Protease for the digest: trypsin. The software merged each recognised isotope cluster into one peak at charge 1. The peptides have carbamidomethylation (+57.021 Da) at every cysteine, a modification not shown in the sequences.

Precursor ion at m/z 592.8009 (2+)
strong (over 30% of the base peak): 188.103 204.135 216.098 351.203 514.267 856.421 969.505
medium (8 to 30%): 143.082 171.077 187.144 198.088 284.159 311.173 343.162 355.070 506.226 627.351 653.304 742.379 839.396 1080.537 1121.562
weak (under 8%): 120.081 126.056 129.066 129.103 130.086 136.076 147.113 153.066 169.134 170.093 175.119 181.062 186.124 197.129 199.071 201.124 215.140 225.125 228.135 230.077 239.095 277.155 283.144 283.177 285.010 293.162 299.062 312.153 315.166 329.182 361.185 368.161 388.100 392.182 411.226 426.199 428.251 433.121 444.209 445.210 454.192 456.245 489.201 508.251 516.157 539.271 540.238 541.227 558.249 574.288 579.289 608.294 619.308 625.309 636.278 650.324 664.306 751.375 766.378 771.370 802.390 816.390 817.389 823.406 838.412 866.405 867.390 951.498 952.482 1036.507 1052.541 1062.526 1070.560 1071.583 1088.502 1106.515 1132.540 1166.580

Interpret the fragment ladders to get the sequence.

A precursor at m/z 592.8009 with charge 2+ means a neutral mass of 1183.587 Da.

y ladder, read from the C-terminal end, beginning with water plus a proton (19.018):
y1 147.113: +128.095 = K
y2 204.135: +57.022 = G
y3 351.203: +147.068 = F
y4 514.267: +163.064 = Y
y5 627.351: +113.084 = L/I
y6 742.379: +115.028 = D
y7 856.421: +114.042 = N
y8 969.505: +113.084 = L/I
y9 1070.560: +101.055 = T
Whole peptide (MH+) minus the last y ion: 114.03 = N

Start at 1.007 (a proton) and follow the b series from the N-terminus:
b2 216.098: +215.091 = a gap that could be N + T, or Q + S
b3 329.182: +113.084 = L/I
b5 558.249: +229.067 = a gap that could be D + N

The peptide matched here is NTLNDIYFGK; its mass is calculated as 1183.587 Da. These steps cannot tell L from I.

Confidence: 99%
Assigned peaks: 147.113 = y(1) +K | 204.135 = y(2) +G | 351.203 = y(3) +F | 514.267 = y(4) +Y | 627.351 = y(5) +I | 742.379 = y(6) +D | 856.421 = y(7) +N | 969.505 = y(8) +L | 1070.560 = y(9) +T | 216.098 = b(2) +NT | 329.182 = b(3) +L | 558.249 = b(5) +ND | 129.103 = y(1)-H2O | 130.086 = y(1)-NH3 | 186.124 = y(2)-H2O | 838.412 = y(7)-H2O | 839.396 = y(7)-NH3 | 951.498 = y(8)-H2O | 952.482 = y(8)-NH3 | 1052.541 = y(9)-H2O | 198.088 = b(2)-H2O | 199.071 = b(2)-NH3 | 311.173 = b(3)-H2O | 312.153 = b(3)-NH3 | 426.199 = b(4)-NH3 | 540.238 = b(5)-H2O | 541.227 = b(5)-NH3 | 816.390 = b(7)-H2O | 188.103 = a(2) | 187.144 = internal-TL-CO | 197.129 = internal-TL-H2O | 215.140 = internal-TL | 228.135 = internal-LN | 230.077 = internal-ND | 277.155 = internal-IY | 343.162 = internal-LND | 368.161 = internal-YFG | 392.182 = internal-DIY | 444.209 = internal-TLND | 456.245 = internal-LNDI | 506.226 = internal-NDIY | 120.081 = F immonium | 136.076 = Y immonium